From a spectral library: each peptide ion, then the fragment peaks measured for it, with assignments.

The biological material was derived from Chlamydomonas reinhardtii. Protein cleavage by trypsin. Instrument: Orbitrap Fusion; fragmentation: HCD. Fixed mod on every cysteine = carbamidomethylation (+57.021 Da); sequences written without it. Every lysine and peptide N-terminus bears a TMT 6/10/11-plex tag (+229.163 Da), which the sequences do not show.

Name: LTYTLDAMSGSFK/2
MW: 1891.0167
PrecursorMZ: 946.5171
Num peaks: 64
107.966 18
136.075 24 immonium Y
138.054 13
163.059 12
168.064 10
169.097 11
173.473 70
179.393 10
194.173 8
204.085 21
230.170 68 whole tag
254.149 13
298.139 17
315.259 12 a1
343.198 13
343.254 29 b1
344.195 9
376.277 46 y1
435.270 49
444.303 19 b2
470.786 74
485.913 10
545.354 12
552.319 42
607.368 12 b3
631.395 37
652.380 17
658.434 19
698.833 11
734.331 19
737.125 10
754.431 13 y5
772.479 100
821.518 11
833.537 11
859.439 11
885.461 18 y6
887.497 11
908.491 11
936.524 36 b6
937.512 46 p-H2O++
940.574 94
956.503 34 y7
1016.509 11
1057.550 14
1071.525 26 y8
1078.262 12
1103.635 55
1116.569 11
1138.603 14 b8
1163.631 13
1184.613 13 y9
1185.616 14 y9 isotope
1216.702 18
1247.134 10
1285.679 11 y10
1389.693 11
1455.923 11
1505.818 17
1512.150 11
1610.995 11
1713.922 11
1737.900 15
1845.400 10
ID confidence: almost certain, 99%

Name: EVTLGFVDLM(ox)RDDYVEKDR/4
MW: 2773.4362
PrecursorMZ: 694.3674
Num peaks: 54
120.081 3 immonium F
173.471 4
175.119 7 y1
230.169 1 whole tag
324.206 2 y3++
359.215 2 b1
458.283 2 b2
519.794 12 y6++
540.957 6
559.332 3 b3
562.290 4 y11+++
562.625 4 y11+++ isotope
577.306 4 y7++
634.822 1 y8++
660.848 2
661.100 3
667.611 1
667.865 1
672.420 2 b4
678.128 6
678.369 75 p-CH4SO++++
678.619 100 p-CH4SO++++ isotope
689.870 3 p-H2O++++
690.113 3 p-NH3++++
690.367 3 p-NH3++++ isotope
690.613 3 p-NH3++++ 2nd isotope
690.858 3 p-NH3++++ 3rd isotope
729.436 5 b5
745.880 1
746.382 1
779.428 1
785.081 1
802.418 1 b12-H2O++
802.932 1
811.433 2 b12++
836.942 6
846.119 7
851.780 3
859.935 3 b13-H2O++
866.454 1
866.800 2
867.124 2
867.457 4 b18+++
868.943 5 b13++
873.113 1
873.448 3
876.502 3 b6
891.925 2 y12-NH3++
909.965 1
1020.021 2
1032.530 1
1052.520 1
1090.600 7 b8
1127.095 1
ID confidence: almost certain, 99%

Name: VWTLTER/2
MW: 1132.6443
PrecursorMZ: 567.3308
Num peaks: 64
108.724 2
112.087 4 immonium R-NH3
116.070 3
120.080 2
158.093 7 y1-NH3
159.092 3 immonium W
173.150 3
173.477 6
175.119 52 y1
229.167 2
230.170 33 whole tag
231.099 5 internal-TE
269.125 6
287.136 7 y2-NH3
301.244 20 a1
304.160 3 y2
329.239 29 b1
349.187 3
370.173 3
376.276 4
388.184 9 y3-NH3
405.208 3 y3
406.748 2
487.319 3 a2
491.273 7
515.319 11 b2
518.295 5 y4
535.872 7
536.313 2
543.375 7
545.318 28
558.326 16 p-H2O++
571.367 7
572.351 3
598.355 5 b3-H2O
600.310 4
616.368 28 b3
619.344 10 y5
656.456 5
670.436 5
674.438 2
685.429 2
697.361 8
701.459 4 a4
711.441 7 b4-H2O
729.452 27 b4
761.393 3
775.402 2
786.488 5
788.408 3
805.423 55 y6
812.494 10 b5-H2O
830.499 24 b5
904.491 15
913.552 2
931.550 5 a6
932.527 5
934.514 6
941.534 7 b6-H2O
958.525 4
959.540 24 b6
961.513 7
976.526 52
978.540 100
ID confidence: almost certain, 99%

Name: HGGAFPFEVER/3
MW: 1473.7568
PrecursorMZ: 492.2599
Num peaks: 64
110.071 9 immonium H
120.081 60 immonium F
136.075 2
158.092 3 y1-NH3
173.474 10
175.119 20 y1
204.134 3
212.628 6 b2++
217.134 16 internal-FP-CO
230.170 15 whole tag
241.140 24 b3++
245.129 9 internal-FP
248.180 3
262.661 14
276.658 18 b4++
286.702 3
287.133 4 y2-NH3
336.196 13
339.234 3 a1
350.193 2 b5++
367.230 7 b1
374.172 8 internal-PFE
376.277 14
388.701 23 y6++
403.229 13 y3
424.253 4 b2
430.296 2
442.322 8
461.231 3
470.957 4
471.603 4
473.239 3 internal-PFEV
473.329 4
475.344 8
481.273 30 b3
514.261 5 y4-H2O
516.323 3
524.316 32 a4
532.273 32 y4
551.309 3
552.310 95 b4
559.806 9
570.383 6
572.401 12
589.320 5
616.851 3
653.322 4
659.942 3
660.423 4
671.384 25 a5
679.342 63 y5
683.469 8
699.379 40 b5
702.405 6
759.378 4
766.397 4
776.395 100 y6
778.393 8
782.530 5
826.452 4
827.474 3
828.430 3
853.497 5
923.462 3 y7
ID confidence: almost certain, 99%

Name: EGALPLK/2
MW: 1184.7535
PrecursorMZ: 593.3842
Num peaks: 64
114.290 2
114.299 2
120.080 2
173.149 2
173.471 10
175.119 2
176.159 3
230.171 30 whole tag
248.180 2
285.008 2
331.218 5 a1
355.070 5
359.213 19 b1
360.211 2
376.276 23 y1
406.264 3
416.234 7 b2
428.261 4
429.281 4
431.297 2
432.293 3
433.298 3
455.267 3
459.279 8 a3
486.270 2
487.271 37 b3
489.361 6 y2
527.326 2
560.348 13
560.852 100
562.332 2
572.360 13 a4
584.381 6 p-H2O++
585.410 3
586.415 84 y3
599.352 2
600.356 65 b4
624.380 6
660.408 2
697.394 4
699.496 16 y4
711.426 2
713.406 2
753.378 3
770.537 5 y5
771.520 3
782.502 3 a6
807.489 2
808.495 4
810.494 10 b6
824.416 3
827.558 25 y6
891.521 2
939.568 2
956.596 17
963.569 10
965.579 5
966.586 7
1010.623 3
1013.619 4
1027.604 6
1028.634 73
1030.647 38
1031.646 68
ID confidence: almost certain, 99%